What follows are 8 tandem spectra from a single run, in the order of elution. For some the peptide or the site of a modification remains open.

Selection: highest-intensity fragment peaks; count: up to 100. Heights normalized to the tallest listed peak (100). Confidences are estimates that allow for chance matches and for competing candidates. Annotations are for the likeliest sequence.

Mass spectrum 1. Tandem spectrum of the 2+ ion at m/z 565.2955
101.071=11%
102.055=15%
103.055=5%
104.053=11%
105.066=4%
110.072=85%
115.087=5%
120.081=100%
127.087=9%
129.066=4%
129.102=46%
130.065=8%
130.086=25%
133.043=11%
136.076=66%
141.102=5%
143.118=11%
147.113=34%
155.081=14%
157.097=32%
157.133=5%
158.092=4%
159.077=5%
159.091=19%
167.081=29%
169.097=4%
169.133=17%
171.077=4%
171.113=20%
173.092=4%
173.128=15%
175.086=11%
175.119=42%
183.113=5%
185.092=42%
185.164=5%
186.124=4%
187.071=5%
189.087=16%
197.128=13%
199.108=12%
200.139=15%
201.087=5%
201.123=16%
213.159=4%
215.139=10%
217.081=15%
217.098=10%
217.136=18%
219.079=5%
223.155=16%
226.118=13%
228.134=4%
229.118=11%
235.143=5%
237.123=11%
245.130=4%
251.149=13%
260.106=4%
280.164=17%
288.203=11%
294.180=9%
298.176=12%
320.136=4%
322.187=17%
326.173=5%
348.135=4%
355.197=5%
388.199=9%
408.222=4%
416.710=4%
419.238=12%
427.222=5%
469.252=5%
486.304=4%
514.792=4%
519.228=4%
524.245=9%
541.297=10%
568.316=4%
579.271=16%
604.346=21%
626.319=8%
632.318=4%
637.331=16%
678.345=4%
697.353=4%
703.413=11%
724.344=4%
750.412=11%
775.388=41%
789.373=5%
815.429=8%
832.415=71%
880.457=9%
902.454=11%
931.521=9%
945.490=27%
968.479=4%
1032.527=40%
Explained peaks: y1 +R = 175.12 | y2 +F = 322.19 | y3 +P = 419.24 | y4 +C[Carbamidomethyl] = 579.27 | y5 +V = 678.35 | y6 +P = 775.39 | y6++ = 388.20 | y7 +G = 832.42 | y7++ = 416.71 | y8 +L = 945.49 | y9 +S = 1032.53 | b2 +PS = 185.09 | b3 +L = 298.18 | b4 +G = 355.20 | y1-NH3 = 158.09 | b2-H2O = 167.08 | b3-H2O = 280.16 | a2 = 157.10 | imm(F) = 120.08 | imm(C(cam)) = 133.04
Peptide call: PSLGPVC[Carbamidomethyl]PFR (confidence 99%)
Modifications: carbamidomethylation on C7 | Calculated monoisotopic mass: 1128.5750 Da | Termini: one end was not made by the enzyme

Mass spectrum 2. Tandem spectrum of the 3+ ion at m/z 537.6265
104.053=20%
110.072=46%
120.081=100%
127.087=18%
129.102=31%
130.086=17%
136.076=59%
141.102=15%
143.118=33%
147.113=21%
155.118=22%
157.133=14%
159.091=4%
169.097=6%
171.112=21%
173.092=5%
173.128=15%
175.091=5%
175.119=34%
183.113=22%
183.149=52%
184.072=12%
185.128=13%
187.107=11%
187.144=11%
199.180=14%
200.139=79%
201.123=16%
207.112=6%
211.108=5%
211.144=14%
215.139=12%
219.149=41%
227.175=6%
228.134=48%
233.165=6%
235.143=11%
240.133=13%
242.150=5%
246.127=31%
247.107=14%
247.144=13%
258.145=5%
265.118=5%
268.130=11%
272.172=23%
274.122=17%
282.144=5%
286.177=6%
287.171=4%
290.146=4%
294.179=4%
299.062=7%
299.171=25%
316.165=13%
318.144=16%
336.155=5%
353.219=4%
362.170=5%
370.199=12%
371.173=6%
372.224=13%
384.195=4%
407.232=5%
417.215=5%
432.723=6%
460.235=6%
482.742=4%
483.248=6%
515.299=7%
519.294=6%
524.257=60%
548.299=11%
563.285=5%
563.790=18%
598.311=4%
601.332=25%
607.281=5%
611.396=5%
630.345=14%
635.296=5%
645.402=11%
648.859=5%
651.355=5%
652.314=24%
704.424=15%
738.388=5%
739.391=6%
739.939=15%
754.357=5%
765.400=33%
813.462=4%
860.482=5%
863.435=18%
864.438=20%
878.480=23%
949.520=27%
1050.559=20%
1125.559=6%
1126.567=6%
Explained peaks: y1 +R = 175.12 | y2 +D = 290.15 | y4 +PH = 524.26 | y5 +Q = 652.31 | y6 +L = 765.40 | y7 +L = 878.48 | y8 +A = 949.52 | y9 +T = 1050.56 | b2 +NL = 228.13 | b3 +A = 299.17 | y5-NH3++ = 318.14 | y10-H2O++ = 598.31 | b2-NH3 = 211.11 | b3-NH3 = 282.14 | a2 = 200.14 | internal-TAL = 286.18 | internal-YTA = 336.16 | imm(H) = 110.07 | imm(Y) = 136.08
Peptide call: NLAVYTALLQPHDR (confidence 99%)
Modifications: none | Calculated monoisotopic mass: 1609.8576 Da | Termini: one end was not made by the enzyme

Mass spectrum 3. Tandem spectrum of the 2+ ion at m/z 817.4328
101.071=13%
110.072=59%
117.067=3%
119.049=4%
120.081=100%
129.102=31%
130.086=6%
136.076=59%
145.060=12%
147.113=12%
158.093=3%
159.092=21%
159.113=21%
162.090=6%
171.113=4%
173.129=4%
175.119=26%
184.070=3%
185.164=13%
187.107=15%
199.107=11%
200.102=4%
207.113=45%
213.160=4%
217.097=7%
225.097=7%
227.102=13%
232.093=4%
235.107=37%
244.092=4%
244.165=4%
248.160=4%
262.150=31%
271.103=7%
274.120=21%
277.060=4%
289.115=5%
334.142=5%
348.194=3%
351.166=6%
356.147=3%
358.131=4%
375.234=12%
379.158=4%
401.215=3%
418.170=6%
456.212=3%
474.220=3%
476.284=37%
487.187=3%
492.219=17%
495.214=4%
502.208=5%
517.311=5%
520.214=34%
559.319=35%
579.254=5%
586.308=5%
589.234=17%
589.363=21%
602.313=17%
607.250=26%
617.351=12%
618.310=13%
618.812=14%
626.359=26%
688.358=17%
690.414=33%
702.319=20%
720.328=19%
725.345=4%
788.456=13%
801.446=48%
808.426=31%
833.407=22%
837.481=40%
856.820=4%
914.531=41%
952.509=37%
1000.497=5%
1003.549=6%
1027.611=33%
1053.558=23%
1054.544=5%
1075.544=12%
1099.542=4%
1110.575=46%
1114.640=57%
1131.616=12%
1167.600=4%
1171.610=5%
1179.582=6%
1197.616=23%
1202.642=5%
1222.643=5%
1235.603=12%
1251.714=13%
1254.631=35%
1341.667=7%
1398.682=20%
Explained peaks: y1 +R = 175.12 | y2 +S = 262.15 | y5 +PVT = 559.32 | y6 +E = 688.36 | y7 +I = 801.45 | y8 +I = 914.53 | y9 +L = 1027.61 | y10 +S = 1114.64 | y11 +H = 1251.71 | y11++ = 626.36 | b5 = 520.21 | b6 +S = 607.25 | b7 +L = 720.33 | b8 +I = 833.41 | b10 +IE = 1075.54 | y1-NH3 = 158.09 | y11-H2O++ = 617.35 | b5-H2O = 502.21 | b6-H2O = 589.23 | b7-H2O = 702.32 | b12-NH3 = 1254.63 | a5 = 492.22 | a6 = 579.25 | prec-H2O++ = 808.43 | imm(H) = 110.07
Peptide call: EN[Ammonia-loss]GVHSLIIEPVTSR (confidence 60%)

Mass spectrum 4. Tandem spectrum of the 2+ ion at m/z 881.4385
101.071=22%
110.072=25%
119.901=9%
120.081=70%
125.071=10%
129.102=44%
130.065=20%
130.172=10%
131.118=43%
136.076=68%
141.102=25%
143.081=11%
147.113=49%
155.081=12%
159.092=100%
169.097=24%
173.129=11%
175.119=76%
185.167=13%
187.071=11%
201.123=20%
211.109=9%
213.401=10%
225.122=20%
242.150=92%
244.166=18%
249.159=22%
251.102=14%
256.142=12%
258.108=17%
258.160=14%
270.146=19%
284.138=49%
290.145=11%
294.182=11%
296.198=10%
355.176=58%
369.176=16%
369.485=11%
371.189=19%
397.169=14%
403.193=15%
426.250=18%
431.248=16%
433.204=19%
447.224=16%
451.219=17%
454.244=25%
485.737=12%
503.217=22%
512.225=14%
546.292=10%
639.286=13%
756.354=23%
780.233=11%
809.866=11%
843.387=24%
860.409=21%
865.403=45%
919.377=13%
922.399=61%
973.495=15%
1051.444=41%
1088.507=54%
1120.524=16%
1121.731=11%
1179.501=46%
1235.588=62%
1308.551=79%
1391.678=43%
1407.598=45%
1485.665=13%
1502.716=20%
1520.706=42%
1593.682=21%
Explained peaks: y1 +K = 147.11 | y8 = 860.41 | y9 +I = 973.50 | y10 +D = 1088.51 | y11 +F = 1235.59 | y13 +GV = 1391.68 | y14 +E = 1520.71 | b2 +IQ = 242.15 | b3 +E = 371.19 | y1-H2O = 129.10 | y8-NH3 = 843.39 | y14-H2O = 1502.72 | b2-NH3 = 225.12 | internal-EGVF = 433.20 | imm(Q) = 101.07 | imm(F) = 120.08
Peptide call: IQEGVFDINNEAN[Deamidated]GIK (confidence 60%); else IQEGVFDINN[Deamidated]EANGIK (confidence 20%); else IQEGVFDIN[Deamidated]NEANGIK (confidence 10%)
The peaks do not settle the modification site.

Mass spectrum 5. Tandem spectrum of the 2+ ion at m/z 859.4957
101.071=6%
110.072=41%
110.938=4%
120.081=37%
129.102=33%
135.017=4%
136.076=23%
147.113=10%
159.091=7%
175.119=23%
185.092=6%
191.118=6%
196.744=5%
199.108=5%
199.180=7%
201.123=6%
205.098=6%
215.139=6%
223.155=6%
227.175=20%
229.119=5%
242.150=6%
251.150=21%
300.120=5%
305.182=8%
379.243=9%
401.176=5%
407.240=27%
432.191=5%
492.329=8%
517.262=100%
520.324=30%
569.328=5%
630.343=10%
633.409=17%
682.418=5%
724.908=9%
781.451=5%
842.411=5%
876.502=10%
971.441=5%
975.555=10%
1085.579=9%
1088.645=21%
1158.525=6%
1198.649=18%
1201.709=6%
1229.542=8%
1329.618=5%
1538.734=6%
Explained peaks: y1 +K = 147.11 | y3 +SA = 305.18 | y5 +PD = 517.26 | y6 +I = 630.34 | y10 = 1085.58 | y13++ +HLI = 724.91 | y14++ +I = 781.45 | b4 = 407.24 | b5 +L = 520.32 | b6 +I = 633.41 | b8 +DQ = 876.50 | b9 +V = 975.56 | b10 +L = 1088.65 | y2-NH3 = 201.12 | a2 = 129.10 | a4 = 379.24 | a5 = 492.33 | internal-LI-CO = 199.18 | internal-IH-CO = 223.16 | internal-LI = 227.18 | internal-ID = 229.12 | internal-IH = 251.15 | internal-PDS = 300.12 | imm(Q) = 101.07 | imm(H) = 110.07
Peptide call: GVIHLIDQVLIPDSAK (confidence 99%)
Modifications: none | Calculated monoisotopic mass: 1716.9774 Da | Termini: one end was not made by the enzyme

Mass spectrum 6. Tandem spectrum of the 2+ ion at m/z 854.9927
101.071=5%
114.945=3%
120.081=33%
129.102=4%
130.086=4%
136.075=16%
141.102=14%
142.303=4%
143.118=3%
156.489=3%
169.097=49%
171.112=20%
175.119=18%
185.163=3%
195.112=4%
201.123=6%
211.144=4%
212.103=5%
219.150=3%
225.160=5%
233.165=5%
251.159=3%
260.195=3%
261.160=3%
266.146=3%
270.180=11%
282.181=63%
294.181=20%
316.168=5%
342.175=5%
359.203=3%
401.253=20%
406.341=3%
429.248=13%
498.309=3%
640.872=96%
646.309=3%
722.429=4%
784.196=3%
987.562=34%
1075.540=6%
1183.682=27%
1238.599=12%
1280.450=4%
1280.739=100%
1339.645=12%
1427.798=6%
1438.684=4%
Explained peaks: y1 +R = 175.12 | y3 +PS = 359.20 | y9 = 987.56 | y11 +PV = 1183.68 | y12 +P = 1280.74 | y12++ = 640.87 | y13 +F = 1427.80 | b2 +PA = 169.10 | b3 +L = 282.18 | b4 +F = 429.25 | b7 +PPV = 722.43 | y3-NH3 = 342.18 | a2 = 141.10 | a4 = 401.25 | internal-AV-CO = 143.12 | internal-AV = 171.11 | internal-PP = 195.11 | internal-PL = 211.14 | internal-LF-CO = 233.17 | internal-LF = 261.16 | internal-PPV = 294.18 | imm(F) = 120.08
Peptide call: PALFPPVPLFTAVPSR (confidence 90%)
Modifications: none | Calculated monoisotopic mass: 1707.9712 Da | Termini: one end was not made by the enzyme

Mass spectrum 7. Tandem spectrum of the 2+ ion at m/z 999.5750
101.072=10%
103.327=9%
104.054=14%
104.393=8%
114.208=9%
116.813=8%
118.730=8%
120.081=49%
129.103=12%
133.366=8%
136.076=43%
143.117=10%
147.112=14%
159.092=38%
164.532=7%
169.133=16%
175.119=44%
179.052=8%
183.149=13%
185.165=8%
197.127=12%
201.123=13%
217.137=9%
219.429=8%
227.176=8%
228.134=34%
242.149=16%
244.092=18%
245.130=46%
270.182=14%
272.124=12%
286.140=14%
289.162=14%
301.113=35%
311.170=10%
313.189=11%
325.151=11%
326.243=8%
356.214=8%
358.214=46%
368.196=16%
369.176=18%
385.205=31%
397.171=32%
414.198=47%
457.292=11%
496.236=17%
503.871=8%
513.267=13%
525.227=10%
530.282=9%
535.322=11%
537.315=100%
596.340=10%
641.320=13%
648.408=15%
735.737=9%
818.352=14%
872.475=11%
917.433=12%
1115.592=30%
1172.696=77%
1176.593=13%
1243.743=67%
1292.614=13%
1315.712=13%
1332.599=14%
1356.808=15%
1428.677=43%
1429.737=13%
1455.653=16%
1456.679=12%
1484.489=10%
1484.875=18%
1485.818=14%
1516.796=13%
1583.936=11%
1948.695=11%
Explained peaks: y1 +K = 147.11 | y4 +QFI = 535.32 | y5 +I = 648.41 | y10 = 1172.70 | y11 +A = 1243.74 | y12 +I = 1356.81 | y13 +Q = 1484.88 | y14 +V = 1583.94 | b2 +QD = 244.09 | b3 +G = 301.11 | b4 +L = 414.20 | b5 +V = 513.27 | b6 +Q = 641.32 | y1-H2O = 129.10 | b4-NH3 = 397.17 | b5-NH3 = 496.24 | a1 = 101.07 | internal-GLV = 270.18 | internal-DGL = 286.14 | internal-DGLV = 385.21 | imm(F) = 120.08
Peptide call: QDGLVQIAPNLTVIQFIK isolated at M+1 (confidence 99%)
Modifications: none | Calculated monoisotopic mass: 1996.1357 Da

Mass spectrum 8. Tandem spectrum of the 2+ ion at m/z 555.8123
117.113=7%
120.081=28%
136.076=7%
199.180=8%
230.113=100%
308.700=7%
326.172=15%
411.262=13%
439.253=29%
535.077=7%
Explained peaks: nothing assigned
Peptide call: none found

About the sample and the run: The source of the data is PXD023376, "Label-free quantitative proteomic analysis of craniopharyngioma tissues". Sample from Homo sapiens. Label-free proteomic comparison of the two craniopharyngioma subtypes, adamantinomatous (ACP) and papillary (PCP), using frozen tumor tissue. Six ACP and six PCP tumors were each analysed by single-run LC-MS/MS to find subtype-associated protein changes. Frozen tumor tissue digested with trypsin; label-free nanoLC-MS/MS on Ultimate 3000 RSLC with EASY-Spray C18 50 cm column coupled to Q Exactive Plus, data-dependent top-15 HCD acquisition. Conditions of this sample: material: tumor tissue; clinical group: papillary craniopharyngioma. The protease used was trypsin. Acquisition: HCD on Q Exactive Plus.